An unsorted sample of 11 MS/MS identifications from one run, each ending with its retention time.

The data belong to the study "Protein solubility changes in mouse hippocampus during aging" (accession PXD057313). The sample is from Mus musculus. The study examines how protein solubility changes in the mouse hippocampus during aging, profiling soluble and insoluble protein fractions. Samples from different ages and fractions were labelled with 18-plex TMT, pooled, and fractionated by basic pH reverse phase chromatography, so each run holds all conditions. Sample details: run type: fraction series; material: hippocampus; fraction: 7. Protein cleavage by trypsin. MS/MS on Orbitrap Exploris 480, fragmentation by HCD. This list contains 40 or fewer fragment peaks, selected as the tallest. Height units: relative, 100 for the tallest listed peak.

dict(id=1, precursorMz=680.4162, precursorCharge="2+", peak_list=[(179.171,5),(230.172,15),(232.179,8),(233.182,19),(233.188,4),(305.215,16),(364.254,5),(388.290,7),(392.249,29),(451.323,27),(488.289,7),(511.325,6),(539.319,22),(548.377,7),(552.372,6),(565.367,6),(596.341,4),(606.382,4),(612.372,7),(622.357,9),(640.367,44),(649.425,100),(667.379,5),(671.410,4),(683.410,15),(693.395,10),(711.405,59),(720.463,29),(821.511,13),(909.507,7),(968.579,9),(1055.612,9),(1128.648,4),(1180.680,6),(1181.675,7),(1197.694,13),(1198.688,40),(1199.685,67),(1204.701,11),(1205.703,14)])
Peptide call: [+304.2071]-SFTAPTK[+304.2071]
Match confidence: 99%
Lower-ranked matches: none found
Ions assigned: 305.215: tag ion, 364.254: a1, 392.249: b1, 451.323: y1, 511.325: a2, 539.319: b2, 552.372: y2, 612.372: a3, 622.357: b3-H2O, 640.367: b3, 649.425: y3, 671.410: p-H2O²⁺, 683.410: a4, 693.395: b4-H2O, 711.405: b4, 720.463: y4, 821.511: y5, 909.507: b6, 968.579: y6
RT: 82.7 min

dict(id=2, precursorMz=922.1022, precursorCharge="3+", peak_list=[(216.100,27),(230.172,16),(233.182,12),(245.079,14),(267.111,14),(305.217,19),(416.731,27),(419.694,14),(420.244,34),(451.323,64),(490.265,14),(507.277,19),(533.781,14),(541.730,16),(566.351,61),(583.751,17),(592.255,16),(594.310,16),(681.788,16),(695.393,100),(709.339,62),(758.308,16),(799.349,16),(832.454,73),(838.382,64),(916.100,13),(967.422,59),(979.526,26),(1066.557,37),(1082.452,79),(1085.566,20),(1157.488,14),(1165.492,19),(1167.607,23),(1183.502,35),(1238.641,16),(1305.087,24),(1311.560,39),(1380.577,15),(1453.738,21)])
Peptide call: [+304.2071]-DSSDEEDTQSQATSFHEDK[+304.2071]
Match confidence: 99%
Lower-ranked matches: none found
Ions assigned: 216.100: QS internal, 245.079: DE internal, 267.111: HE internal, 305.217: tag ion, 416.731: y4²⁺, 420.244: b1, 451.323: y1, 490.265: y5²⁺, 507.277: b2, 533.781: y6²⁺, 566.351: y2, 594.310: b3, 695.393: y3, 709.339: b4, 832.454: y4, 838.382: b5, 916.100: p-H2O³⁺, 967.422: b6, 979.526: y5, 1066.557: y6, 1082.452: b7, 1157.488: b18²⁺, 1165.492: b8-H2O, 1167.607: y7, 1183.502: b8, 1238.641: y8, 1311.560: b9, 1380.577: b10-H2O, 1453.738: y10
RT: 69.0 min

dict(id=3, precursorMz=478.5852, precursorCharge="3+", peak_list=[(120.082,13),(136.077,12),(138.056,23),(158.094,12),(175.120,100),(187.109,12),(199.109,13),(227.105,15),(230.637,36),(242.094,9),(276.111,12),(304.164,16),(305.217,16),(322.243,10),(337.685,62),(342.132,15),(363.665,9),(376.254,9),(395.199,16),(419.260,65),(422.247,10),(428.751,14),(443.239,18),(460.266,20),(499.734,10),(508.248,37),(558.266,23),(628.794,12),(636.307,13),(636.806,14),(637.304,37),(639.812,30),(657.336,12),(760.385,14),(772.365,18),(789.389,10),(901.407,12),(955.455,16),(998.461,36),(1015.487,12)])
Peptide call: [+304.2071]-NPEDVDRER
Match confidence: 99%
Lower-ranked matches: none found
Ions assigned: 158.094: y1-NH3, 175.120: y1, 199.109: PE-CO internal, 227.105: PE internal, 230.637: y3²⁺, 304.164: y2, 305.217: tag ion, 337.685: y5²⁺, 342.132: PED internal, 395.199: y6²⁺, 419.260: b1, 443.239: y3-NH3, 460.266: y3, 499.734: y8-NH3²⁺, 508.248: y8²⁺, 558.266: y4-NH3, 657.336: y5-NH3, 760.385: b4, 772.365: y6-NH3, 789.389: y6, 901.407: y7-NH3, 998.461: y8-NH3, 1015.487: y8
RT: 20.0 min

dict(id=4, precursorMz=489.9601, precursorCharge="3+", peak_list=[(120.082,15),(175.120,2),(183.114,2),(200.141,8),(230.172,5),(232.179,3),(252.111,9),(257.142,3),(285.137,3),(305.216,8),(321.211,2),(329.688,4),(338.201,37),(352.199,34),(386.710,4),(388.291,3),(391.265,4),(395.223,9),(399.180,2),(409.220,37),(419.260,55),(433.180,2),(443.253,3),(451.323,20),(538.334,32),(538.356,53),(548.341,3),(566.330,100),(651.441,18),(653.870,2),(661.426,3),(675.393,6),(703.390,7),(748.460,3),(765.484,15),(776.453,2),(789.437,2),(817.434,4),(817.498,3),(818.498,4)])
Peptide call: [+304.2071]-NFHNISK[+304.2071]
Match confidence: 99%
Lower-ranked matches: none found
Ions assigned: 120.082: immonium F, 252.111: HN internal, 257.142: FH-CO internal, 285.137: FH internal, 305.216: tag ion, 352.199: b3²⁺, 391.265: a1, 399.180: FHN internal, 409.220: b4²⁺, 419.260: b1, 451.323: y1, 538.334: a2, 538.356: y2, 566.330: b2, 651.441: y3, 675.393: a3, 703.390: b3, 748.460: y4-NH3, 765.484: y4, 789.437: a4, 817.434: b4
RT: 57.7 min

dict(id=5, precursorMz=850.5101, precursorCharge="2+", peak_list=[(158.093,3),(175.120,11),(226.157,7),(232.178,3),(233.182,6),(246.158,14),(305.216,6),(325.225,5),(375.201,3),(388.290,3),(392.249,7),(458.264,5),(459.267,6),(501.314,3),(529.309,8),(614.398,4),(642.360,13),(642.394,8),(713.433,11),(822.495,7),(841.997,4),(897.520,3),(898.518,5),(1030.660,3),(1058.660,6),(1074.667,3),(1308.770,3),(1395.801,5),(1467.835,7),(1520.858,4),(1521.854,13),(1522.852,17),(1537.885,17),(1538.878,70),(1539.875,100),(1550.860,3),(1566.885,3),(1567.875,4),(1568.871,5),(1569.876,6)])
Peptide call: [+304.2071]-SSFK[+304.2071]PGLEAR
Match confidence: 99%
Lower-ranked matches: none found
Ions assigned: 158.093: y1-NH3, 175.120: y1, 246.158: y2, 305.216: tag ion, 375.201: y3, 392.249: b1, 642.360: y6, 841.997: p-NH3²⁺, 1030.660: a4, 1058.660: b4, 1074.667: y7, 1308.770: y9
RT: 76.5 min

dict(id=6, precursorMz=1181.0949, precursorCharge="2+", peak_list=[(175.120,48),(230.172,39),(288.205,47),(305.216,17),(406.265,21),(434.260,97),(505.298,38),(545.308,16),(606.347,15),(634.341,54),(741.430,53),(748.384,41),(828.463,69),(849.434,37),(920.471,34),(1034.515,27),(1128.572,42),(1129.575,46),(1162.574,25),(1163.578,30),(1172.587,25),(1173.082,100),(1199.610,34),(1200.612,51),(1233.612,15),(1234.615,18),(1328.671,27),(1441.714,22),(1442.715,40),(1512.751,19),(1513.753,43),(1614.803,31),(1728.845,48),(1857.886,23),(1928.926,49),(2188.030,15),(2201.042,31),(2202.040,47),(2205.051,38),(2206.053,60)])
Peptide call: [+304.2071]-EAENTANQAGNESPVQELR
Match confidence: 99%
Lower-ranked matches: none found
Ions assigned: 175.120: y1, 288.205: y2, 305.216: tag ion, 406.265: a1, 434.260: b1, 505.298: b2, 545.308: y4, 606.347: a3, 634.341: b3, 741.430: y6, 748.384: b4, 828.463: y7, 849.434: b5, 920.471: b6, 1034.515: b7, 1128.572: y10, 1129.575: y10+i, 1162.574: b8, 1163.578: b8+i, 1172.587: p-NH3²⁺, 1199.610: y11, 1233.612: b9, 1234.615: b9+i, 1441.714: y13, 1512.751: y14
RT: 85.9 min

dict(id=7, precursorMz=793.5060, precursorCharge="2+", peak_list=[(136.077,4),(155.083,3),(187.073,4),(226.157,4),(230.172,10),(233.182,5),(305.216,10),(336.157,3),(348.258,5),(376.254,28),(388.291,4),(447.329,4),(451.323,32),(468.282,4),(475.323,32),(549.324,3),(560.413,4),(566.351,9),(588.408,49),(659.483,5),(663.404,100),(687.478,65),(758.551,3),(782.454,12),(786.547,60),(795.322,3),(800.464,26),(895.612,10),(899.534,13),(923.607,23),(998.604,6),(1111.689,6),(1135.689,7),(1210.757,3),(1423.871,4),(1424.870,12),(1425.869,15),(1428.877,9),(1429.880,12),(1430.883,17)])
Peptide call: [+304.2071]-AVLVVHPDK[+304.2071]
Match confidence: 99%
Lower-ranked matches: none found
Ions assigned: 305.216: tag ion, 348.258: a1, 376.254: b1, 447.329: a2, 451.323: y1, 475.323: b2, 549.324: y2-NH3, 560.413: a3, 566.351: y2, 588.408: b3, 659.483: a4, 663.404: y3, 687.478: b4, 758.551: a5, 782.454: y4-H2O, 786.547: b5, 800.464: y4, 895.612: a6, 899.534: y5, 923.607: b6, 998.604: y6, 1111.689: y7, 1135.689: b8, 1210.757: y8
RT: 86.4 min

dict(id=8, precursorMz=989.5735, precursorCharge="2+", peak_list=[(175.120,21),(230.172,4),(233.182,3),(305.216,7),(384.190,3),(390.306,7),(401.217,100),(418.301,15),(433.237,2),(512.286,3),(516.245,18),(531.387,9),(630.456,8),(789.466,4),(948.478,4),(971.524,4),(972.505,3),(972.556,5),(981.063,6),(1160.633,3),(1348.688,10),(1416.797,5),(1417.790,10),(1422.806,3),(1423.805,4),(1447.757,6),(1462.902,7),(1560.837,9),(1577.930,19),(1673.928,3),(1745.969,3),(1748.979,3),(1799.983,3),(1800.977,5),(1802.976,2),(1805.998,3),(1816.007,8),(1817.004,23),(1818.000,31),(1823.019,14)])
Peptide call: [+304.2071]-ILVGNK[+304.2071]NDDPER
Match confidence: 99%
Lower-ranked matches: none found
Ions assigned: 175.120: y1, 305.216: tag ion, 384.190: y3-NH3, 390.306: a1, 401.217: y3, 418.301: b1, 516.245: y4, 531.387: b2, 630.456: b3, 789.466: b9²⁺, 981.063: p-NH3²⁺, 1348.688: y9, 1447.757: y10, 1462.902: b8, 1560.837: y11, 1577.930: b9
RT: 83.0 min

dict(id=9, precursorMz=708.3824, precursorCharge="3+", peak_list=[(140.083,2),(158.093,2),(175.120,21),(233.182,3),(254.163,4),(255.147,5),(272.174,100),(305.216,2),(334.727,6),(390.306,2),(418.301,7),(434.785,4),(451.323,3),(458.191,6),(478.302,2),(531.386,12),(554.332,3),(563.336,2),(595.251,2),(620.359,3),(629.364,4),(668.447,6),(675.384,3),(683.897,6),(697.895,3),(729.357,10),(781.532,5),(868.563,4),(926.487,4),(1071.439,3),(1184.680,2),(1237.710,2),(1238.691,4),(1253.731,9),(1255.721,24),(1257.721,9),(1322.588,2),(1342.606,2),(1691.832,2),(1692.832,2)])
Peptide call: [+304.2071]-LLHLSSSTNHPASSDPR
Match confidence: 99%
Lower-ranked matches: none found
Ions assigned: 158.093: y1-NH3, 175.120: y1, 254.163: y2-H2O, 255.147: y2-NH3, 272.174: y2, 305.216: tag ion, 334.727: b3²⁺, 390.306: a1, 418.301: b1, 434.785: b5²⁺, 458.191: PASSD internal, 478.302: b6²⁺, 531.386: b2, 563.336: b8-H2O²⁺, 620.359: b9-H2O²⁺, 629.364: b9²⁺, 668.447: b3, 697.895: b10²⁺, 729.357: y7, 781.532: b4, 868.563: b5, 926.487: b15²⁺, 1257.721: b9, 1342.606: y13
RT: 58.9 min

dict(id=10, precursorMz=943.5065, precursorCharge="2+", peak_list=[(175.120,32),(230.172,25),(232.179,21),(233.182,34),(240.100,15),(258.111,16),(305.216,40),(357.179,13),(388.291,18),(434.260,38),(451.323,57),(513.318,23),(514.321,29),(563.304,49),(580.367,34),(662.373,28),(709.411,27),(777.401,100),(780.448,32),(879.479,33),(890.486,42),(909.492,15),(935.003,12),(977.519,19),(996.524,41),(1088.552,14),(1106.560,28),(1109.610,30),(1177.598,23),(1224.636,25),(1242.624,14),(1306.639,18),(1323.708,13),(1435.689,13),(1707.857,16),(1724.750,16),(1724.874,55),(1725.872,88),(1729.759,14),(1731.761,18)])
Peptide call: [+304.2071]-EEVDISEAEEK[+304.2071]
Match confidence: 99%
Lower-ranked matches: none found
Ions assigned: 305.216: tag ion, 434.260: b1, 451.323: y1, 563.304: b2, 580.367: y2, 662.373: b3, 709.411: y3, 777.401: b4, 780.448: y4, 890.486: b5, 909.492: y5, 977.519: b6, 996.524: y6, 1088.552: b7-H2O, 1106.560: b7, 1109.610: y7, 1177.598: b8, 1224.636: y8, 1306.639: b9, 1323.708: y9, 1435.689: b10
RT: 88.4 min

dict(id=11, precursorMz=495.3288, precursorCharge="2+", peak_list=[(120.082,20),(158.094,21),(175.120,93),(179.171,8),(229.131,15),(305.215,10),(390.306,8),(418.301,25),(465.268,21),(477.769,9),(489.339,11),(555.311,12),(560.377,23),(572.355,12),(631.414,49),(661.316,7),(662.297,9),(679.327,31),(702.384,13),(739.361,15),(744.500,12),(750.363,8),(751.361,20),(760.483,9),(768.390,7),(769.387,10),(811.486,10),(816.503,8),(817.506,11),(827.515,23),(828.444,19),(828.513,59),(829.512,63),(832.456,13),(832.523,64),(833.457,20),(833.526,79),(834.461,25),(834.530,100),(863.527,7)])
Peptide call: [+304.2071]-LAAALAR
Match confidence: 98%
Lower-ranked matches: none found
Ions assigned: 158.094: y1-NH3, 175.120: y1, 229.131: y2-NH3, 305.215: tag ion, 390.306: a1, 418.301: b1, 489.339: b2, 560.377: b3, 572.355: y6, 631.414: b4, 744.500: b5
RT: 80.6 min